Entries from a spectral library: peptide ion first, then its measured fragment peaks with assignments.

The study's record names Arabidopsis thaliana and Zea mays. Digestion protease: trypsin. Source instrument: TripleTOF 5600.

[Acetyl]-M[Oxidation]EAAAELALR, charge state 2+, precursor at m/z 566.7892
190.060 : 100 [b1]
225.124 : 19
314.178 : 25 [int. AEL]
319.098 : 67 [b2]
338.185 : 17
385.207 : 17 [int. AAEL]
390.133 : 75 [b3]
472.331 : 42 [y4]
481.246 : 17
515.312 : 25
534.809 : 19
562.557 : 22
595.292 : 50
601.382 : 50 [y5]
672.409 : 80 [y6]
672.449 : 33
721.866 : 17
727.759 : 17
743.421 : 33
743.447 : 75 [y7]
743.465 : 75
743.548 : 25
814.487 : 100 [y8]
820.930 : 27
862.451 : 19
891.449 : 17
909.428 : 19
925.518 : 33 [y9-H2O]
943.493 : 100 [y9]
943.567 : 58
944.537 : 33
947.491 : 17
1519.738 : 17
1631.727 : 17
P(correct): 99%

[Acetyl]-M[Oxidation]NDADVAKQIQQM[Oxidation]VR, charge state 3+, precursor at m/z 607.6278
129.106 : 16
162.066 : 14
190.058 : 100 [b1]
230.081 : 20 [int. ND]
301.114 : 13 [int. NDA]
304.099 : 13 [b2]
402.096 : 14 [b3-NH3]
416.163 : 16
419.126 : 20 [b3]
485.290 : 13 [y4-CH4SO]
524.177 : 17
541.197 : 17 [b5-CH4SO]
549.279 : 23 [y4]
586.293 : 14 [precursor-CH4SO+++]
613.344 : 34 [y5-CH4SO]
666.341 : 19 [y11++]
666.875 : 19
677.337 : 53 [y5]
701.900 : 18 [y12++]
726.410 : 22
726.448 : 41
790.451 : 22 [y6]
807.885 : 14 [y14-NH3++]
816.414 : 34 [y14++]
854.495 : 28 [y7-CH4SO]
855.480 : 25
918.476 : 45 [y7]
919.444 : 16
919.522 : 23
982.592 : 20 [y8-CH4SO]
1046.585 : 42 [y8]
1053.631 : 33 [y9-CH4SO]
1117.596 : 26
1117.623 : 31 [y9]
1402.741 : 44 [y12]
1517.795 : 30 [y13]
1549.817 : 17
1567.822 : 41 [y14-CH4SO]
1631.776 : 42
1631.852 : 50 [y14]
P(correct): 99%

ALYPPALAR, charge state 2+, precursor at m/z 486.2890
133.078 : 7
136.079 : 62 [immonium Y]
157.137 : 10 [a2]
175.123 : 13 [y1]
175.158 : 10
185.132 : 23 [b2]
185.152 : 16
233.134 : 17
264.182 : 10 [y5++]
348.201 : 19 [b3]
359.250 : 13 [y3]
395.164 : 11
430.285 : 10 [y4]
527.328 : 80 [y5]
527.347 : 39
527.372 : 29
607.349 : 11 [y6-NH3]
612.396 : 33
613.411 : 7
614.383 : 10
624.373 : 97 [y6]
624.393 : 67
624.396 : 100
624.426 : 32
660.403 : 7
700.448 : 7
713.422 : 6
787.450 : 55 [y7]
787.458 : 23
787.498 : 15
822.557 : 6
823.467 : 6
977.437 : 6
1037.647 : 6
P(correct): 99%

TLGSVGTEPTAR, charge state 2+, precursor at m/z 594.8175
187.148 : 42 [a2]
215.133 : 7 [b2]
215.146 : 14
215.160 : 8
226.120 : 5
270.147 : 5 [int. PTA]
272.169 : 6 [b3]
341.184 : 14 [b4-H2O]
359.185 : 4 [b4]
412.265 : 5
422.229 : 4
430.275 : 5
440.252 : 11 [b5-H2O]
444.254 : 31 [y4]
444.286 : 5
458.267 : 5 [b5]
573.306 : 18 [y5]
598.334 : 5 [b7-H2O]
674.349 : 18 [y6]
713.360 : 5 [y7-H2O]
714.354 : 4 [y7-NH3]
731.339 : 14
731.369 : 100 [y7]
731.397 : 12
731.429 : 4
830.405 : 4
830.437 : 24 [y8]
830.458 : 18
830.491 : 7
917.445 : 6 [y9]
917.496 : 11
956.471 : 5 [y10-H2O]
956.538 : 5
974.476 : 51
974.504 : 42 [y10]
974.531 : 42
975.553 : 6
1152.633 : 4
1170.627 : 5
1188.647 : 6
P(correct): 99%

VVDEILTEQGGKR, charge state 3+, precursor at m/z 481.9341
171.151 : 37 [a2]
199.148 : 14 [b2]
245.081 : 22 [int. DE]
245.094 : 11
330.172 : 8
358.170 : 36
371.802 : 9
388.216 : 11 [y7++]
417.261 : 11 [y4]
445.800 : 37
472.760 : 10
473.246 : 9
545.305 : 10 [y5]
614.320 : 7 [y11-H2O++]
615.357 : 8
665.329 : 18
672.844 : 11 [y12++]
674.375 : 18 [y6]
702.379 : 21
735.403 : 10
775.369 : 11
775.408 : 34 [y7]
775.443 : 11
776.429 : 16
778.413 : 8
779.399 : 8
849.435 : 14
849.492 : 8
888.480 : 9
888.489 : 18 [y8]
888.506 : 32
888.552 : 9
889.481 : 13 [y8 iso1]
1001.571 : 10 [y9]
1001.596 : 18
1111.590 : 9
1130.616 : 18 [y10]
1245.642 : 100 [y11]
1245.696 : 37
1344.745 : 19 [y12]
P(correct): 99%